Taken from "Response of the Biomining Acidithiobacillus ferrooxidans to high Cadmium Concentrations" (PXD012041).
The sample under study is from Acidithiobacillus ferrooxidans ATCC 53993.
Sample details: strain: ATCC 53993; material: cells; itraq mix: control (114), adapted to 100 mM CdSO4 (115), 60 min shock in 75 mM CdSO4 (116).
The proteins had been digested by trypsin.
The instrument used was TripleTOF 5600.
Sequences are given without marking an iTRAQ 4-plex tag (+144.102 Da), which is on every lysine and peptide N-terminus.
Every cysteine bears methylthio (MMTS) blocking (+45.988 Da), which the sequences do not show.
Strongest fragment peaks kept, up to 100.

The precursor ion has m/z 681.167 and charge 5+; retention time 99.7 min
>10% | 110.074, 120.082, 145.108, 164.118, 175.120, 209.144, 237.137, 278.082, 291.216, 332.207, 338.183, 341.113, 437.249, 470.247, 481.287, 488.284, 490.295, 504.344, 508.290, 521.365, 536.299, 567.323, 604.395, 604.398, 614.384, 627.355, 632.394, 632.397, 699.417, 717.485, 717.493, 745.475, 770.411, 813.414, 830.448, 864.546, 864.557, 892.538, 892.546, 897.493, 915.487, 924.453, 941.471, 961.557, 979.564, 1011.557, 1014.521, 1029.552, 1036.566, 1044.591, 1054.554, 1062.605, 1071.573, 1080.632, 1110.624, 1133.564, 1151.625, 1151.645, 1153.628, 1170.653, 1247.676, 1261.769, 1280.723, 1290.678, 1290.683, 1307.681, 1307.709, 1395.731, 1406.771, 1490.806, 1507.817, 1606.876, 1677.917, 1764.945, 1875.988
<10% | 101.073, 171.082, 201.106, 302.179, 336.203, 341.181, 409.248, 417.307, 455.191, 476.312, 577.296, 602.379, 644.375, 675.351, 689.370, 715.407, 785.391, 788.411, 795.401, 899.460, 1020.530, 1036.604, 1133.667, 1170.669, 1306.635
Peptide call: KSQIFSTAEDNQSAVTVHVLQGERELAR, firm
PTMs: only the fixed ones | Chemical formula: C140[13C]6H241N43[15N]2O48 | Theoretical neutral mass: 3400.7943 Da | Bonds covered: 22 of 27 | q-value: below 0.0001 | Stretches of unproven order: N11-Q12, L20-Q21, G22-E23, E25-A27
Peak assignments:
| m/z | ion |
|---|---|
| 175.120 | y1 |
| 488.284 | y4 |
| 644.375 | y5 |
| 830.448 | y7 |
| 1071.573 | y9 |
| 536.299 | y9^2+ |
| 1170.653 | y10 |
| 1307.709 | y11 |
| 1406.771 | y12 |
| 1507.817 | y13 |
| 1606.876 | y14 |
| 1677.917 | y15 |
| 1764.945 | y16 |
| 417.307 | b1 |
| 504.344 | b2 |
| 632.397 | b3 |
| 745.475 | b4 |
| 892.546 | b5 |
| 979.564 | b6 |
| 490.295 | b6^2+ |
| 1080.632 | b7 |
| 1151.645 | b8 |
| 1280.723 | b9 |
| 1395.731 | b10 |
| 627.355 | y5-NH3 |
| 813.414 | y7-NH3 |
| 941.471 | y8-NH3 |
| 1054.554 | y9-NH3 |
| 1153.628 | y10-NH3 |
| 1290.683 | y11-NH3 |
| 1490.806 | y13-NH3 |
| 1875.988 | y17-NH3 |
| 614.384 | b3-H2O |
| 961.557 | b6-H2O |
| 481.287 | b6-H2O^2+ |
| 1062.605 | b7-H2O |
| 1133.667 | b8-H2O |
| 567.323 | b8-H2O^2+ |
| 689.370 | b10-H2O^2+ |
| 604.398 | a3 |
| 717.485 | a4 |
| 864.546 | a5 |
| 336.203 | internal-VHV |
| 338.183 | internal-TVH |
| 437.249 | internal-VTVH |
| 110.074 | H immonium |
| 120.082 | F immonium |
| 145.108 | cleaved tag |